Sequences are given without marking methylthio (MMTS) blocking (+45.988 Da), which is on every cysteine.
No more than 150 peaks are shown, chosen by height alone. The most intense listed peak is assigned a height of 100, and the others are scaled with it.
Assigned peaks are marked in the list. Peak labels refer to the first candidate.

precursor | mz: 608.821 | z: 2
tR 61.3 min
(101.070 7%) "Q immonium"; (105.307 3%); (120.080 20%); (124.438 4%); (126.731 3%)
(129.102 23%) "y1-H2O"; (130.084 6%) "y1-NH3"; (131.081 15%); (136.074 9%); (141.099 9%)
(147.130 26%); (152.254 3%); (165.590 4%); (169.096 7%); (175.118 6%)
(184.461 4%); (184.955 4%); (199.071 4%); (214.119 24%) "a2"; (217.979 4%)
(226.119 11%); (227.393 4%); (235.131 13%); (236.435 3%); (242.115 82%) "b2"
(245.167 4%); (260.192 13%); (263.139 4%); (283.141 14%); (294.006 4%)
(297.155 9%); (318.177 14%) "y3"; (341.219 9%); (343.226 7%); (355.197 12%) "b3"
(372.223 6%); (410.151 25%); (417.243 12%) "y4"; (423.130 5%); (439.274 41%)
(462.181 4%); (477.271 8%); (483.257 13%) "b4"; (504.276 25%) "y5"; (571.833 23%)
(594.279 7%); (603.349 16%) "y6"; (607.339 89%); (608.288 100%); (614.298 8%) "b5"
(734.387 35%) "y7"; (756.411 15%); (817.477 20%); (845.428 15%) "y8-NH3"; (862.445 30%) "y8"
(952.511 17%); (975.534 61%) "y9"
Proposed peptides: {"(+26)-SQLQMVSVGNK": "strong"}
Monoisotopic mass: 1215.6282 Da
Share of listed intensity explained: 40%
Backbone bonds with an ion: 7 of 10
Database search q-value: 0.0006
Stretches of unproven order: S1-Q2, G9-K11

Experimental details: Sample source (organism): Paramecium triaurelia. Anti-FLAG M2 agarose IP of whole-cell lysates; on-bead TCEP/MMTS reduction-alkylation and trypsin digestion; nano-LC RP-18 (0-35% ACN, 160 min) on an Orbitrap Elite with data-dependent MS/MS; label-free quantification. The sample: strain: 51; material: whole cells; time: about 1.5 h before onset of autogamy; extract: anti-FLAG immunoprecipitation. Peptides were produced with trypsin as the protease. The instrument in this experiment was LTQ Orbitrap Elite.